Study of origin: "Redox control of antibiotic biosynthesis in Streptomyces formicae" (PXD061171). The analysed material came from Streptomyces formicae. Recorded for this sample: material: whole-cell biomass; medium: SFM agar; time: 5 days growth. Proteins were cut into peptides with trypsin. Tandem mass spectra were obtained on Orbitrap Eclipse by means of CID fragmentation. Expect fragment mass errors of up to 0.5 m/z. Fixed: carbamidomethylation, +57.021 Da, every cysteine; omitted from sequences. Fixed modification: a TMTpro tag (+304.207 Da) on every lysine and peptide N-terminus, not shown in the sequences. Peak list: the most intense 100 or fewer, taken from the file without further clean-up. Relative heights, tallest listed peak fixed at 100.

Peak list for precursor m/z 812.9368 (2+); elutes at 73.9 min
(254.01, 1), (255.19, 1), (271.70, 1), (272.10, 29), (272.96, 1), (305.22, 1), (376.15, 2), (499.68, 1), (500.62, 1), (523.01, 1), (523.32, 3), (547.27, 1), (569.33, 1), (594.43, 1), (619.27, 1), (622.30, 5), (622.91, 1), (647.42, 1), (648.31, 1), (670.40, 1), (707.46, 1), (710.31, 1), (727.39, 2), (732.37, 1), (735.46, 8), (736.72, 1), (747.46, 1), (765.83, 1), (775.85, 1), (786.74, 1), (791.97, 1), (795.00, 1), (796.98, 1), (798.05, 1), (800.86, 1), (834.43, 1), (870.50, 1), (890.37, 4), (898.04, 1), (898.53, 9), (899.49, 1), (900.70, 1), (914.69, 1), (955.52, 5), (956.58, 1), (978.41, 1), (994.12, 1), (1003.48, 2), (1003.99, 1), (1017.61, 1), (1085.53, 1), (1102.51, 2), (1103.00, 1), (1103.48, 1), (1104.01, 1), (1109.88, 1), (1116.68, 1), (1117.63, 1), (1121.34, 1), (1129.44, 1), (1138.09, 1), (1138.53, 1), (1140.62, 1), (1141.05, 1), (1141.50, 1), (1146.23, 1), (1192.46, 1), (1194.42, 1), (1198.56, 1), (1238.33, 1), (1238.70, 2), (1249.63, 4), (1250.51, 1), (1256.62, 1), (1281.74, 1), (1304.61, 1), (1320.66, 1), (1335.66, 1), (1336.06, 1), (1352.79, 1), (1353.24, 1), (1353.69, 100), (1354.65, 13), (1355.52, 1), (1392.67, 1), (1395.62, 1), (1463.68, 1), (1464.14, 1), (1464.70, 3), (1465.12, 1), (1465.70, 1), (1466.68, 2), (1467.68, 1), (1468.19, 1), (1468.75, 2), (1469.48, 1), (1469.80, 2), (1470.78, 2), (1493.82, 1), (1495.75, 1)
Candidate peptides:
#1 AFVIYGPGEDPR | 99%
Elemental formula: C69[13C]7H114N16[15N]2O21
Intensity explained: 80%
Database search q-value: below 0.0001
Protein's organism: Streptomyces formicae
Neutral mass: 1623.859 Da
Residues the ladder does not order: P7-E9, P11-R12
Peak annotations: 272.10 -> y2 +PR; 890.37 -> y8; 1003.48 -> y9 +I; 1102.51 -> y10 +V; 1249.63 -> y11 +F; 376.15 -> b1 +A; 523.32 -> b2 +F; 622.30 -> b3 +V; 735.46 -> b4 +I; 898.53 -> b5 +Y; 955.52 -> b6 +G; 1238.70 -> b9 +PGE; 1353.69 -> b10 +D; 899.49 -> b5 iso1; 956.58 -> b6 iso1; 1250.51 -> y11 iso1; 1354.65 -> b10 iso1